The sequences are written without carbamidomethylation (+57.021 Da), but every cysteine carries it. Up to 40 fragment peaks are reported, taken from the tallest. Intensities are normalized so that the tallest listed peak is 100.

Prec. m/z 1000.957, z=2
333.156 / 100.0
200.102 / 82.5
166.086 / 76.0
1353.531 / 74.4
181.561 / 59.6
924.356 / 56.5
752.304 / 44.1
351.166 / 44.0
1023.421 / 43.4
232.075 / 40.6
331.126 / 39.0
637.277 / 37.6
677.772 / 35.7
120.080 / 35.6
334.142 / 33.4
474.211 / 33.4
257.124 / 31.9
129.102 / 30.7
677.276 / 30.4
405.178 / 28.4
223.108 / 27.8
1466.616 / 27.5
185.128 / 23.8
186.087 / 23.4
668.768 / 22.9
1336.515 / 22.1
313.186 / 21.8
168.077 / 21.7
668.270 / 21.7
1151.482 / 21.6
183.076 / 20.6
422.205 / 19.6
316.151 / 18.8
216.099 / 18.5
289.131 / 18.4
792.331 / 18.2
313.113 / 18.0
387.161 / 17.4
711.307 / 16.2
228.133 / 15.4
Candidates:
1. ACKNYDGDVQSDILAQGF (near certain, 99%)
Chemical formula: C85H129N23O31S; Calculated mass: 1999.8946 Da; Bonds covered: 13 of 17; Protein match: Isocitrate dehydrogenase [NADP], mitochondrial (IDH2, P48735); Location: 307-324; Order taken from the database: A1-C2, K3-N4, G7-D8, S11-D12
Peak assignments: 120.080 is Imm-F, 166.086 is y1, 185.128 is int LA, 186.087 is int QG, 200.102 is int AQ, 216.099 is int QS, 223.108 is y2, 228.133 is int VQ, 232.075 is b2, 257.124 is int AQG, 289.131 is int CK, 313.113 is int QSD-H2O, 313.186 is int LAQ, 316.151 is int SDI, 331.126 is int QSD, 333.156 is y3-H2O, 334.142 is y3-NH3, 351.166 is y3, 405.178 is y4-NH3, 422.205 is y4, 474.211 is b4, 637.277 is b5, 668.270 is b12-H2O++, 668.768 is b12-NH3++, 677.276 is b12++, 677.772 is b12++ M+1, 752.304 is b6, 924.356 is b8, 1023.421 is b9, 1151.482 is b10, 1336.515 is b12-NH3, 1353.531 is b12, 1466.616 is b13

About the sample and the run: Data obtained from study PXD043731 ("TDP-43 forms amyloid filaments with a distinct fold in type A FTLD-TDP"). Sample: Homo sapiens. The proteins had been digested by chymotrypsin. Spectra were acquired by HCD fragmentation; the instrument was Orbitrap Eclipse.